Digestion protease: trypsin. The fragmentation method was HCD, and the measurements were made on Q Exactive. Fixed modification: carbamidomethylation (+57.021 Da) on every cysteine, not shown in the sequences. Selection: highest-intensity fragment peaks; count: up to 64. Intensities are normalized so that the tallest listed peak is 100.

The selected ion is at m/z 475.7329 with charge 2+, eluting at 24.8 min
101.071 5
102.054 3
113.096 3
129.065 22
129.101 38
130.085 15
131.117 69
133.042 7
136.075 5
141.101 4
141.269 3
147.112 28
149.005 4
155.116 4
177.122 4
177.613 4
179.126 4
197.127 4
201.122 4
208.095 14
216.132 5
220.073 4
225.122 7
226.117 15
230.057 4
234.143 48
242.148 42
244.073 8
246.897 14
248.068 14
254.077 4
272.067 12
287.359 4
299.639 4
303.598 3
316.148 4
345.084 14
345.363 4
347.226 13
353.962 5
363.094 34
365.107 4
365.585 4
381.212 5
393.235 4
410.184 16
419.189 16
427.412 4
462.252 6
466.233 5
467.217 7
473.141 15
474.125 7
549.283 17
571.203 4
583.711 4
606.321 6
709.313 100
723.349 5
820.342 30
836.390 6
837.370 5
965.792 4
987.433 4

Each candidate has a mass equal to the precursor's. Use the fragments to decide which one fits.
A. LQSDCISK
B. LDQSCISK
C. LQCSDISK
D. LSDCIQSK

Candidate C, LQCSDISK.

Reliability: near certain
Marked peaks: immonium Q = 101.071 | y1-H2O = 129.101 | y1-NH3 = 130.085 | immonium C(cam) = 133.042 | y1 = 147.112 | int(IS) = 201.122 | y2-H2O = 216.132 | int(CS-CO) = 220.073 | b2-NH3 = 225.122 | int(CS-H2O) = 230.057 | y2 = 234.143 | b2 = 242.148 | int(CS) = 248.068 | int(SDI) = 316.148 | int(CSD-H2O) = 345.084 | y3 = 347.226 | int(CSD) = 363.094 | y7-H2O 2+ = 410.184 | y7 2+ = 419.189 | y4 = 462.252 | parent-NH3 2+ = 467.217 | y5 = 549.283 | y6 = 709.313 | y7-NH3 = 820.342 | y7 = 837.370